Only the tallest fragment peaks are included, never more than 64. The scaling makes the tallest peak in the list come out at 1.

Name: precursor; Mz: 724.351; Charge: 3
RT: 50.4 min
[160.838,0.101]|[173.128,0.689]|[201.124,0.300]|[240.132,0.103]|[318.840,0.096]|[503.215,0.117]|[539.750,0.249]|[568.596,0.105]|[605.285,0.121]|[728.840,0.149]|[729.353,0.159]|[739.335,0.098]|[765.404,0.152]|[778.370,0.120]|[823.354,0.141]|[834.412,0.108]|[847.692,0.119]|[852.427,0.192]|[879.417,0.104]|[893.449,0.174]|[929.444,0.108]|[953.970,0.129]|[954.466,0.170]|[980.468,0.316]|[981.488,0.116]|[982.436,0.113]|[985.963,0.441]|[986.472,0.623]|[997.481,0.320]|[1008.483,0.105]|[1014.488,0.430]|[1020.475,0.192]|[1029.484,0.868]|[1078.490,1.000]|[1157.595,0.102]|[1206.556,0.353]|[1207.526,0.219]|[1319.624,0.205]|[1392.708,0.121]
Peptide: ISGGTAEVHLQPSAAM[Oxidation]TEEAR
Match probability: 99%
Explained intensity: 74%; Bonds covered: 10 of 20; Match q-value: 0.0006; From protein: Cytosolic-abundant heat soluble protein 94205 (CAHS 94205, P0CU45); Location: 78-98; Measured neutral mass: 2170.031 Da
Peak labels: 173.128: a2, 201.124: b2, 240.132: b3-H2O, 539.750: y10 2+, 605.285: y5, 728.840: y13 2+, 778.370: y14 2+, 823.354: y7, 834.412: b17 2+, 852.427: b9, 953.970: y19-CH4SO 2+, 954.466: y19-CH4SO 2+ isotope, 985.963: y19 2+, 986.472: y19 2+ isotope, 997.481: y20-CH4SO 2+, 1014.488: y10-CH4SO, 1020.475: y20-H2O 2+, 1029.484: y20 2+, 1078.490: y10, 1206.556: y11, 1319.624: y12

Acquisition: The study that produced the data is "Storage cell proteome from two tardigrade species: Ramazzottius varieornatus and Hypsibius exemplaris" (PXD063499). The study's record names Ramazzottius varieornatus and Hypsibius exemplaris. Storage cells from 100 starved adults per replicate isolated in HBSS, filtered (35 µm), processed with iST kit (lysis, trypsin digestion); nanoLC C18 120 min gradient, Orbitrap Exploris 480 with FAIMS (CV -45/-60), DDA HCD. The sample: material: storage cells; treatment: starved 48 h. For digestion, trypsin was used. Mass spectrometer Orbitrap Exploris 480, fragmentation HCD.